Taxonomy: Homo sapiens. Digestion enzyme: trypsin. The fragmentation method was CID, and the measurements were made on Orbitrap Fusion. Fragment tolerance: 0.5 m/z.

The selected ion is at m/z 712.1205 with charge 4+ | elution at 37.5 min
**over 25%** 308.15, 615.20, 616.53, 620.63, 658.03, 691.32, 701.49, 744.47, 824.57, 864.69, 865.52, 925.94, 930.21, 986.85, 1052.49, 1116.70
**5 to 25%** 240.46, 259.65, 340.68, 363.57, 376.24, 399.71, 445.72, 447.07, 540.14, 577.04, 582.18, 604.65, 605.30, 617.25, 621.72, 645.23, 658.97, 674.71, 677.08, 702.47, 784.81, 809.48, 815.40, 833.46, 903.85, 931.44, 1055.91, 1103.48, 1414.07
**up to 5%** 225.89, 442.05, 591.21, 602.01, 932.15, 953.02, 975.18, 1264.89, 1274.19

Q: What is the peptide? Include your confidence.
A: [TMT6plex]-QYVGAAHGM[Oxidation]AGIYYMLMQPAAK[TMT6plex]
P(correct): 0.98

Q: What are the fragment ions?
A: 986.85 b16++ | 615.20 y4 | 930.21 b15++ | 701.49 b12++ | 1052.49 b17++ | 616.53 b10++ | 864.69 b14++ | 308.15 y4++ | 259.65 y3++ | 376.24 y1 | 645.23 b11++ | 447.07 y2

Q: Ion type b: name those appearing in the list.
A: b10, b11, b12, b14, b15, b16 and b17.

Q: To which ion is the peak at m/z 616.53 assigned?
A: At m/z 616.53 the ion is b10++, which denotes the first 10 residues (QYVGAAHGMA), charge 2+.

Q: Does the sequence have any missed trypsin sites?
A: There are none.

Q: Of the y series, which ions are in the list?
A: y1, y2, y3 and y4.